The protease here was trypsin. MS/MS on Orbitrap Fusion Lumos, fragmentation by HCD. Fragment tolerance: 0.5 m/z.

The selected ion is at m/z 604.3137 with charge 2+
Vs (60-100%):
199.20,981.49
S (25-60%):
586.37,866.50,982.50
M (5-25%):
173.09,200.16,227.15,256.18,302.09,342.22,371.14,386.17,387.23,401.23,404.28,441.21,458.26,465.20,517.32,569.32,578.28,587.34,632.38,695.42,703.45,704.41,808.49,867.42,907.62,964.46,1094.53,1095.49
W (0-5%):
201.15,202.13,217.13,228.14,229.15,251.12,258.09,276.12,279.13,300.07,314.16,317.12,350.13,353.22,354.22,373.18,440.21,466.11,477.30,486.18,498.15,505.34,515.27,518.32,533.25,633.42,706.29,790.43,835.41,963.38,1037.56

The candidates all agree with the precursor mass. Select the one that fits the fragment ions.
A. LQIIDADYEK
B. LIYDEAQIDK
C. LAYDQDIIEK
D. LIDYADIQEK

D, which is LIDYADIQEK.

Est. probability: 0.99
Interpreted peaks: 981.49 y8; 199.20 a2; 982.50 y8 M+1; 866.50 y7; 703.45 y6; 632.38 y5; 404.28 y3; 227.15 b2; 517.32 y4; 342.22 b3; 386.17 y3-H2O; 1094.53 y9; 704.41 y6 M+1; 867.42 y7 M+1; 1095.49 y9 M+1; 964.46 y8-NH3; 258.09 y2-H2O; 276.12 y2; 633.42 y5 M+1; 518.32 y4 M+1; 963.38 y8-H2O; 314.16 a3; 505.34 b4; 477.30 a4